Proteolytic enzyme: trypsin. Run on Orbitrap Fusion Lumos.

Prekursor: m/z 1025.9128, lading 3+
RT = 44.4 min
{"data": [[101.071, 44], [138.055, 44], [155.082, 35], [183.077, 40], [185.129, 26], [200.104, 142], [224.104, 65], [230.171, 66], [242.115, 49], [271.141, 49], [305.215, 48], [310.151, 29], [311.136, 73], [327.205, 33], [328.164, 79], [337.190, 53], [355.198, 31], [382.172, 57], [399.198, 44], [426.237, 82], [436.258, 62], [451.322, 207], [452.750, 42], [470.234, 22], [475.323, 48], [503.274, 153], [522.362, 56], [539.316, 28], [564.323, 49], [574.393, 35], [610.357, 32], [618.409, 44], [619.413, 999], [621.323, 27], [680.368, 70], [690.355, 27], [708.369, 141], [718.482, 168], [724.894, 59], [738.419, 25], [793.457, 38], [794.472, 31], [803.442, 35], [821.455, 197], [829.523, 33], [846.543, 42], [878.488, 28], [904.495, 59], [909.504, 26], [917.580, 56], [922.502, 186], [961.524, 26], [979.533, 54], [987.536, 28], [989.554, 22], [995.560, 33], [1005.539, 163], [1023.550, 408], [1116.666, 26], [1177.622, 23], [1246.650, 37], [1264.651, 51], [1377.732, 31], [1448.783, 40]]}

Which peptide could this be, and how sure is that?
(tmtpro)-MQGSITTPGSIALAQAQAQAQVPAK(tmtpro) (99%)

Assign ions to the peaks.
619.413 is y3+, 1023.550 is b7+, 451.322 is y1+, 821.455 is b5+, 922.502 is b6+, 718.482 is y4+, 1005.539 is b7-H2O+, 200.104 is internal AQ, 708.369 is b4+, 426.237 is internal PGSIA, 328.164 is internal QAQ, 224.104 is internal PGS-H2O, 436.258 is b1+, 904.495 is b6-H2O+, 522.362 is y2+, 917.580 is y6+, 1264.651 is b10+, 242.115 is internal PGS, 271.141 is internal AQA, 564.323 is b2+, 305.215 is intact tag, 101.071 is immonium Q, 399.198 is internal AQAQ, 846.543 is y5+, 1448.783 is b12+, 793.457 is a5+, 1246.650 is b10-H2O+, 155.082 is internal PG, 803.442 is b5-H2O+, 829.523 is y5-NH3+, 995.560 is a7+, 355.198 is internal PGSI, 1377.732 is b11+, 690.355 is b4-H2O+, 1116.666 is y8+, 185.129 is internal IA, 1177.622 is b9+

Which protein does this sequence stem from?
CCR4-NOT transcription complex subunit 1 (Cnot1, Q6ZQ08), residues 1004 to 1028.

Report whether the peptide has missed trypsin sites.
Zero missed sites.

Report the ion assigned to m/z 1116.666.
That peak, m/z 1116.666, is y8+: the last 8 residues (AQAQVPAK), charge 1+.

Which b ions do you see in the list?
b1, b2, b4, b5, b6, b7, b9, b10, b11 and b12.